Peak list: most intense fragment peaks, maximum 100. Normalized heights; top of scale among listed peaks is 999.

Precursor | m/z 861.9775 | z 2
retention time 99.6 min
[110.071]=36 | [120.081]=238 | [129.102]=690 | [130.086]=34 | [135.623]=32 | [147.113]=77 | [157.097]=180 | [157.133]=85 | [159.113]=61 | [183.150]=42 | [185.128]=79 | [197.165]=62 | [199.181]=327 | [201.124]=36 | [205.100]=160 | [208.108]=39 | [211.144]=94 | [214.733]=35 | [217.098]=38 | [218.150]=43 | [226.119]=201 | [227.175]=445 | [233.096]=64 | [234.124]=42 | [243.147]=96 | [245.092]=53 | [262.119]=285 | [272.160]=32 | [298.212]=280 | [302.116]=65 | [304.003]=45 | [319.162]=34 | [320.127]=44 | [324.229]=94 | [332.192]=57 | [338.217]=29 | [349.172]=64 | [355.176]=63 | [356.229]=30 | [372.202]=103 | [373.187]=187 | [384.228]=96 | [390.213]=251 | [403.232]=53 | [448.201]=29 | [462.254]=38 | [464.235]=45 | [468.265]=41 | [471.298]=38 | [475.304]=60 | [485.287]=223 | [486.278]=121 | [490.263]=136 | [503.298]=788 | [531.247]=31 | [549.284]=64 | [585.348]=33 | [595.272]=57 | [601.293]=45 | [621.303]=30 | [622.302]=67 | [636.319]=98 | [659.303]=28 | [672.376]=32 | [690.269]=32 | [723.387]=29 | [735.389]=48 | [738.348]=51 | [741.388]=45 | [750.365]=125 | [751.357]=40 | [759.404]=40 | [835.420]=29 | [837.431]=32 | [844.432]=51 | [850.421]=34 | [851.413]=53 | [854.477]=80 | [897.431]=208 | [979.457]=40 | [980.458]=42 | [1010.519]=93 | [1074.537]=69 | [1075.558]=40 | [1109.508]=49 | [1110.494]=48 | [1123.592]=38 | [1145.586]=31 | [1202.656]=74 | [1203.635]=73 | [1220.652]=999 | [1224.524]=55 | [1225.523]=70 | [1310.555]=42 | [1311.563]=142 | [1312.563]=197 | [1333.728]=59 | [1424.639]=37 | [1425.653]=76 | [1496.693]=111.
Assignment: FNKIPLIFNSSISDK, 0.99
Theoretical neutral mass: 1721.9352 Da
Cleavages seen: 12 of 14
From protein: CheW-like protein (HCBAA847_2082, A0AAI8QHZ8)
Taxon: Helicobacter cinaedi
Observed mass: 1721.940 Da
Assigned peaks:
120.08  F immonium
129.10  y1-H2O
130.09  y1-NH3
147.11  y1
183.15  int. IP-CO
201.12  int. SI
211.14  int. IP
234.12  a2
243.15  int. NK
245.09  b2-NH3
262.12  b2
324.23  int. IPL
349.17  y3
356.23  int. NKI
372.20  b3-H2O
373.19  b3-NH3
390.21  b3
462.25  y4
471.30  int. PLIF
475.30  a4
485.29  b4-H2O
503.30  b4
549.28  y5
636.32  y6
672.38  int. PLIFNS
750.37  y7
897.43  y8
1010.52  y9
1123.59  y10
1203.64  y11-NH3
1220.65  y11
1333.73  y12
Further peaks fit a co-eluting peptide: ILALSDEEDLMSANAK, 2+, precursor 860.43. Ions: y2 218.15, b2 227.18, b3 298.21, y3 332.19, y4 403.23, y5 490.26, y6 621.30

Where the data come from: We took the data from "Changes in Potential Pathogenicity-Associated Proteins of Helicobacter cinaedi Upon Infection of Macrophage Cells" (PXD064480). Sampled organism(s): Helicobacter cinaedi CCUG 18818 = ATCC BAA-847. Sample details: strain: ATCC BAA-847. Enzyme used for proteolysis: trypsin. Which instrument? Q Exactive HF.